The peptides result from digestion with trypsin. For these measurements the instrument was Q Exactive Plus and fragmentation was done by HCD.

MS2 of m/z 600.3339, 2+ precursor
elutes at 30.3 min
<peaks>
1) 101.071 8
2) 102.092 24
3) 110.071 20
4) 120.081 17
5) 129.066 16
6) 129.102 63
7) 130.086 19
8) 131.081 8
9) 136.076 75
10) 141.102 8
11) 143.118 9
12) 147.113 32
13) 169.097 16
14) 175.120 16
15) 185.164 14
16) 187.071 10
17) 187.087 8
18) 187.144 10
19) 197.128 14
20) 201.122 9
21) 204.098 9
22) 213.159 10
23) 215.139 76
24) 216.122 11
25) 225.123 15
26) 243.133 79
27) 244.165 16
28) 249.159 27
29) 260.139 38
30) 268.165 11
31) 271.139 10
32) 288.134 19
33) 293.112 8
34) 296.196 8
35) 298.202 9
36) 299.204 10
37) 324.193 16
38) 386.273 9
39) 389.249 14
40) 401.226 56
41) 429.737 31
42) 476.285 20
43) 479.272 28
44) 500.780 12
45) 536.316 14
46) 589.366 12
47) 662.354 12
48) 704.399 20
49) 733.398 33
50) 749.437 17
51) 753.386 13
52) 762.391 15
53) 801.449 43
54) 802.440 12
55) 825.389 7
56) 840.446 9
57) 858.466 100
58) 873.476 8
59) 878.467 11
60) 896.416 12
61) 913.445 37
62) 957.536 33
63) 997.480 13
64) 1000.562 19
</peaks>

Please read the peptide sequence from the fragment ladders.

With a charge of 2+, the precursor at m/z 600.3339 amounts to 1198.653 Da as a neutral molecule.

From a start of water plus a proton (19.018), the y ions read from the C-terminal end:
y1 147.113: +128.095 = K
y ion 389.249: +242.136 = a gap that fits E + L/I, or K + N (order open)
y ion 476.285: +87.036 = S
y ion 589.366: +113.081 = L/I
y ion 704.399: +115.033 = D
y ion 801.449: +97.050 = P
y ion 858.466: +57.017 = G
y ion 957.536: +99.070 = V
Step from the final y ion to the whole peptide (MH+): 242.12 = a gap that fits E + L/I, or K + N (order open)

Partial sequence: {242.12}VGPDLS{242.136}K. L = Leu or Ile.

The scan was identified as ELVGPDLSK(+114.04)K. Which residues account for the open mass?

The gap of 242.12 is EL, calculated 242.127.
The gap of 242.136 is K(+114.04), calculated 242.138.
Total: 1198.656 Da calculated, 1198.653 Da from the precursor.

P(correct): 0.99
Assignments: y1-H2O (129.10), y1-NH3 (130.09), y1 (147.11), int LV-CO (185.16), int LS (201.12), int LV (213.16), a2 (215.14), b2-H2O (225.12), b2 (243.13), b3-H2O (324.19), y2 (389.25), y6(2+) (401.23), y7(2+) (429.74), y3 (476.29), y8(2+) (479.27), y4 (589.37), y5 (704.40), y6 (801.45), y7 (858.47), y8 (957.54)